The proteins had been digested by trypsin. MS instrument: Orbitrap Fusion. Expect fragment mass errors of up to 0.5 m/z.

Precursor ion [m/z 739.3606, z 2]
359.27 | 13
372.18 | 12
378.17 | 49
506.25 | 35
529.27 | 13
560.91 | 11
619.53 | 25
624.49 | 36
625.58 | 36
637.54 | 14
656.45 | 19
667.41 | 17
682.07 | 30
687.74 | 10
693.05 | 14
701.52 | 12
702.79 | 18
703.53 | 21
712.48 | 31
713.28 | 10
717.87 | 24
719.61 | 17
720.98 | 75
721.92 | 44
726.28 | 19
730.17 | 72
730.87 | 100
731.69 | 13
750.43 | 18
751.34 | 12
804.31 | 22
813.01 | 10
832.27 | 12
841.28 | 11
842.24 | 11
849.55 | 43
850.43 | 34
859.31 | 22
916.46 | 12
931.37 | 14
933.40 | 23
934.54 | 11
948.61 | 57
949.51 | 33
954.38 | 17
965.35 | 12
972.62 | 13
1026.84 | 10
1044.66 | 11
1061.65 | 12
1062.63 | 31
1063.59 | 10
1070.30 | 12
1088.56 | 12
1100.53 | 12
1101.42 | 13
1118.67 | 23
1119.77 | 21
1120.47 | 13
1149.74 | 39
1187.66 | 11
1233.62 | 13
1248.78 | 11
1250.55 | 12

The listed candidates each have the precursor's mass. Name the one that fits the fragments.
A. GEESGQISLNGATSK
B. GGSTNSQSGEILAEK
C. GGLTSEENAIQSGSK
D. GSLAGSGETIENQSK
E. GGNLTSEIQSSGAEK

C (GGLTSEENAIQSGSK). b and y ions matched: 1 for A, 4 for B, 14 for C, 3 for D and 3 for E.

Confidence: near certain, 99%
Fragment ions:
mz,ion
378.17,y4
506.25,y5
619.53,y6
730.17,p-H2O^2
804.31,y8
841.28,b9-H2O
842.24,b9-NH3
859.31,b9
916.46,y9-NH3
933.40,y9
934.54,y9 13C
954.38,b10-H2O
972.62,b10
1062.63,y10
1063.59,y10 13C
1100.53,b11
1149.74,y11
1187.66,b12
1250.55,y12